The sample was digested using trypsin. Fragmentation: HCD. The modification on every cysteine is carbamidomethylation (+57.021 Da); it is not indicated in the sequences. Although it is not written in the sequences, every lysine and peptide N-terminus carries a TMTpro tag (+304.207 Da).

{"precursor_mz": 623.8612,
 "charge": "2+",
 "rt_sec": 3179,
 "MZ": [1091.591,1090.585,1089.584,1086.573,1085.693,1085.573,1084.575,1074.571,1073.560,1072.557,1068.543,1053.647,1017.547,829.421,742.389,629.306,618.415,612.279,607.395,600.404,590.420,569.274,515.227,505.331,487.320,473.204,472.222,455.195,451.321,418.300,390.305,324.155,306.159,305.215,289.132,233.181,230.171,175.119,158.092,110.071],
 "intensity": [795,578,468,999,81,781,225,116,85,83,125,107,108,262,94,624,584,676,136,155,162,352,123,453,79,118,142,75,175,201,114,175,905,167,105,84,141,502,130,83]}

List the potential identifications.
LSLPPEMR
Confidence: 0.99

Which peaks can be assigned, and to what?
175.119 is y1+, 306.159 is y2+, 629.306 is y5+, 742.389 is y6+, 829.421 is y7+, 418.300 is b1+, 505.331 is b2+, 618.415 is b3+, 158.092 is y1-NH3+, 289.132 is y2-NH3+, 515.227 is y4-NH3+, 612.279 is y5-NH3+, 487.320 is b2-H2O+, 600.404 is b3-H2O+, 390.305 is a1+, 590.420 is a3+, 324.155 is internal PPE, 455.195 is internal PPEM, 305.215 is intact tag

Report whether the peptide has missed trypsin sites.
None.